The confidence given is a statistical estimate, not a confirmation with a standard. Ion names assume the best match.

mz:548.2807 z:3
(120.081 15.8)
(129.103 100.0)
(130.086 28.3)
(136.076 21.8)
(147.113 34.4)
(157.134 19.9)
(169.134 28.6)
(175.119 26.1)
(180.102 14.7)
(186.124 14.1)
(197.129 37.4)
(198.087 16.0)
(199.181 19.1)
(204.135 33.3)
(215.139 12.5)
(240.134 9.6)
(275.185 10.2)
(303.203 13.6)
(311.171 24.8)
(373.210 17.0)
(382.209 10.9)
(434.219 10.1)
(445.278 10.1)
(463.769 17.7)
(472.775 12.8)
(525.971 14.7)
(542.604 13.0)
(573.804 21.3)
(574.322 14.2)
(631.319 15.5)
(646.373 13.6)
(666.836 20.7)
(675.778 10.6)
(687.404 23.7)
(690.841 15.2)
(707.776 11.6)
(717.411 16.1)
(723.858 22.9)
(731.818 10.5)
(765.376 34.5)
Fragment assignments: [(147.113, "y1 +K"), (204.135, "y2 +G"), (303.203, "y3 +V"), (445.278, "y5 +AA"), (574.322, "y6 +E"), (687.404, "y7 +L"), (472.775, "y9++ +EK"), (573.804, "y11++ +SD"), (631.319, "y12++ +D"), (666.836, "y13++ +A"), (723.858, "y14++ +N"), (197.129, "b2 +[+26.0157]-LG"), (311.171, "b3 +N"), (382.209, "b4 +A"), (129.103, "y1-H2O"), (130.086, "y1-NH3"), (186.124, "y2-H2O"), (463.769, "y9-H2O++"), (169.134, "a2"), (542.604, "p-NH3+++")]
Top candidate: [+26.0157]-LGNADSDEKLEAAVGK
Reliability: 80%
Neutral mass: 1641.820 Da

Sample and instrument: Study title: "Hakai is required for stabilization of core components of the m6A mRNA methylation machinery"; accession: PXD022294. Sampled organism(s): Drosophila melanogaster. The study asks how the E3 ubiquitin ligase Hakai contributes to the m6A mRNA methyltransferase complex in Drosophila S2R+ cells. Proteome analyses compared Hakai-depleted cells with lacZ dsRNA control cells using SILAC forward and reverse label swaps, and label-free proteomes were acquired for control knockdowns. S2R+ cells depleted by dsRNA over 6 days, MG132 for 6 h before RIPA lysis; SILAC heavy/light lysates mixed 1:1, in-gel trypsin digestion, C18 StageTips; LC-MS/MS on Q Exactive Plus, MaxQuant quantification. Sample details: strain: S2R+; material: cells; genotype: control knockdown (lacZ dsRNA). The proteins had been digested by trypsin. MS/MS on Q Exactive Plus, fragmentation by HCD.